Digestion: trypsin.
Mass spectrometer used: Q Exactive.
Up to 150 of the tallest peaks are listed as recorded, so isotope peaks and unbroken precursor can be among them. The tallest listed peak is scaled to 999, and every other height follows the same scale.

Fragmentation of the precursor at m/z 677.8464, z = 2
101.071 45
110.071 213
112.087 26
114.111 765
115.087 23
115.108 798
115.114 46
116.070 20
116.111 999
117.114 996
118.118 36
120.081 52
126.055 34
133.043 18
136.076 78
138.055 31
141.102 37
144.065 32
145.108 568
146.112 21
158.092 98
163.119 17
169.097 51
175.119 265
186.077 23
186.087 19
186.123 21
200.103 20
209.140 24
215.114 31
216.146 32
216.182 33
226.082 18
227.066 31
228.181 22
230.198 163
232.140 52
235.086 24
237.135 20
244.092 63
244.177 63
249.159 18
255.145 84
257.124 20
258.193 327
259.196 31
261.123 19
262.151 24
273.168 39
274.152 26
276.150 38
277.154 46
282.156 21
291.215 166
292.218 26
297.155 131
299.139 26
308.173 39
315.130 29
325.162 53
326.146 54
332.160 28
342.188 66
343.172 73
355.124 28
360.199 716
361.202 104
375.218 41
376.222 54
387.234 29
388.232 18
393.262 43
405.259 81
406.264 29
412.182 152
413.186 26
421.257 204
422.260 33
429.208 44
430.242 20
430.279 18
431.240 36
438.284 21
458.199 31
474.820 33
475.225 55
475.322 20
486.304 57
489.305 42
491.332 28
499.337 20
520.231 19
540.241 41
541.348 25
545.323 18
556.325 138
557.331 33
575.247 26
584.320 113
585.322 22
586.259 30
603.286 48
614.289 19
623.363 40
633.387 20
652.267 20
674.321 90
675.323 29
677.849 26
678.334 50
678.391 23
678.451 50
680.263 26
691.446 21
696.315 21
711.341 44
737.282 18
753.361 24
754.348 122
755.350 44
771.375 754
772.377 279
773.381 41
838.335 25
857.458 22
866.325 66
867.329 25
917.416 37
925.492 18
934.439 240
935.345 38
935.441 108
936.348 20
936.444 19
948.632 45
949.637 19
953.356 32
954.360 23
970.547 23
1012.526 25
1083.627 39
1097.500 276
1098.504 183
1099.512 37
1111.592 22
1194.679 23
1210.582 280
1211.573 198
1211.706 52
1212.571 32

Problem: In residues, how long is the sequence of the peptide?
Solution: The peptide is 10 residues long.

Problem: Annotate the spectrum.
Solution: 175.119 [y1+ +R] | 232.140 [y2+ +G] | 360.199 [y3+ +Q] | 475.225 [y4+ +D] | 603.286 [y5+ +Q] | 674.321 [y6+ +A] | 771.375 [y7+ +P] | 934.439 [y8+ +Y] | 1097.500 [y9+ +Y] | 258.193 [b1+ +(itraq4)-L] | 421.257 [b2+ +Y] | 584.320 [b3+ +Y] | 158.092 [y1-NH3+] | 215.114 [y2-NH3+] | 342.188 [y3-H2O+] | 343.172 [y3-NH3+] | 458.199 [y4-NH3+] | 586.259 [y5-NH3+] | 753.361 [y7-H2O+] | 754.348 [y7-NH3+] | 917.416 [y8-NH3+] | 230.198 [a1+] | 393.262 [a2+] | 556.325 [a3+] | 677.849 [parent++] | 141.102 [int(PA-CO)] | 169.097 [int(PA)] | 186.087 [int(QG)] | 200.103 [int(AQ)] | 244.092 [int(QD)] | 261.123 [int(YP)] | 297.155 [int(PAQ)] | 315.130 [int(AQD)] | 332.160 [int(YPA)] | 412.182 [int(PAQD)] | 540.241 [int(PAQDQ)] | 101.071 [imm Q] | 112.087 [imm R-NH3] | 136.076 [imm Y] | 145.108 [whole tag] | 114.111 [tag reporter] | 115.108 [tag reporter] | 115.114 [tag reporter] | 116.111 [tag reporter] | 117.114 [tag reporter] | 118.118 [tag reporter isotope] | 146.112 [whole tag isotope] | 259.196 [b1+ isotope] | 361.202 [y3+ isotope] | 413.186 [int(PAQD) isotope] | 422.260 [b2+ isotope] | 557.331 [a3+ isotope] | 585.322 [b3+ isotope] | 675.323 [y6+ isotope] | 755.350 [y7-NH3+ isotope] | 772.377 [y7+ isotope] | 773.381 [y7+ 2nd isotope] | 935.441 [y8+ isotope] | 936.444 [y8+ 2nd isotope] | 1098.504 [y9+ isotope] | 1099.512 [y9+ 2nd isotope]

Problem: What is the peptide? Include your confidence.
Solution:
#1 (itraq4)-LYYPAQDQGR [99%]

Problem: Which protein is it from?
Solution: Platelet-activating factor acetylhydrolase (Pla2g7, Q60963), residues 82 to 91.